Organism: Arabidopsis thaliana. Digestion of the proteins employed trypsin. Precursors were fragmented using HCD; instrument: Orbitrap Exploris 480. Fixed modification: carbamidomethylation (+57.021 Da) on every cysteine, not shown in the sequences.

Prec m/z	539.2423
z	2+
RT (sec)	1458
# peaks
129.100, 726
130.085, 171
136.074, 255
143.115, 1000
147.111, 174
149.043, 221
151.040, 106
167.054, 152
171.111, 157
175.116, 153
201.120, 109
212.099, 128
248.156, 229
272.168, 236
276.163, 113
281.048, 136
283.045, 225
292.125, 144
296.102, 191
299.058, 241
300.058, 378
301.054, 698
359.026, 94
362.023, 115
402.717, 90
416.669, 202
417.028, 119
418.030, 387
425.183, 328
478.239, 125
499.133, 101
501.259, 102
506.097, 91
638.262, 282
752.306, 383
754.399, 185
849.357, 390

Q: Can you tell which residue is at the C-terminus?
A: Arginine (R).

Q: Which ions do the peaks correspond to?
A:
ion	m/z
y1	175.116
a2	201.120
y2	276.163
y7-NH3(2+)	416.669
y7(2+)	425.183
y4	478.239
y5	638.262
y6	752.306
y7	849.357

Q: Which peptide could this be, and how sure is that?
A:
  LDPNCMATR, 0.99

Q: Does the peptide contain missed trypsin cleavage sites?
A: Count: 0.

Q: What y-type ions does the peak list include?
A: y1, y2, y4, y5, y6 and y7.

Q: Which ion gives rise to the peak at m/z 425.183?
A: m/z: 425.183 | Ion: y7(2+) | Description: the last 7 residues (PNCMATR), charge 2+